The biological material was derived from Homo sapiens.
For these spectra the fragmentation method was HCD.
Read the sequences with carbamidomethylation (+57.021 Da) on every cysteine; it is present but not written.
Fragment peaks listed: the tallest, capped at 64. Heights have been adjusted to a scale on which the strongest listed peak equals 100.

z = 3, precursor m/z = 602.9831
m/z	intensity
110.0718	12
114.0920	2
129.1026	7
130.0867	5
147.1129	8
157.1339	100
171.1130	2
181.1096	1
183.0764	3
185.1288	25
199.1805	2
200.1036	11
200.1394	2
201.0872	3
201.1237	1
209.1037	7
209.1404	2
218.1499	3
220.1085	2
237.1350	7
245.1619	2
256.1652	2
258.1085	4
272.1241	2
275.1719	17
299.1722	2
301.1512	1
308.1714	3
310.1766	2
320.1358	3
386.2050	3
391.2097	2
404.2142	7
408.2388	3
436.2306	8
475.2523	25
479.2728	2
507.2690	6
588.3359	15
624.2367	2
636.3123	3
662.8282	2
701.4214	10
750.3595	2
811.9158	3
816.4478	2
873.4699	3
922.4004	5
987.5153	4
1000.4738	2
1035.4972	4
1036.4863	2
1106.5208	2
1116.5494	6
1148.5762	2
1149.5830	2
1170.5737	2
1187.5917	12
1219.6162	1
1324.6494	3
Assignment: AIAQVHAENGDLIAEGAK
Assignment confidence: confident
Alternative assignments: nothing close
Mods: none
Elemental formula: C77H127N23O27
Share of listed intensity explained: 86%
Backbone bonds with an ion: 15 of 17
Source protein: Dihydropyrimidinase (DPYS, Q14117)
Location: 187-204
Taxon: Homo sapiens
Observed mass: 1805.927 Da
Residues the ladder does not order: A1-I2, Q4-V5
Ion assignments: {"imm. H": 110.0718, "y1-H2O": 129.1026, "y1-NH3": 130.0867, "y1": 147.1129, "a2": 157.1339, "int(HA-CO)": 181.1096, "int(AE-H2O)": 183.0764, "b2": 185.1288, "int(AQ)": 200.1036, "y2-H2O": 200.1394, "int(AE)": 201.0872, "y2-NH3": 201.1237, "int(HA)": 209.1037, "int(VH-CO)": 209.1404, "y2": 218.1499, "int(VH)": 237.1350, "b3": 256.1652, "int(AEG)": 258.1085, "y3": 275.1719, "int(AQV)": 299.1722, "int(VHA)": 308.1714, "y4-H2O": 386.2050, "y4": 404.2142, "int(AQVH)": 436.2306, "y5": 475.2523, "y6": 588.3359, "y13²⁺": 662.8282, "y7": 701.4214, "y16²⁺": 811.9158, "y8": 816.4478, "y9": 873.4699, "y10": 987.5153, "b11": 1106.5208, "y11": 1116.5494, "y12-NH3": 1170.5737, "y12": 1187.5917, "b12": 1219.6162, "y13": 1324.6494}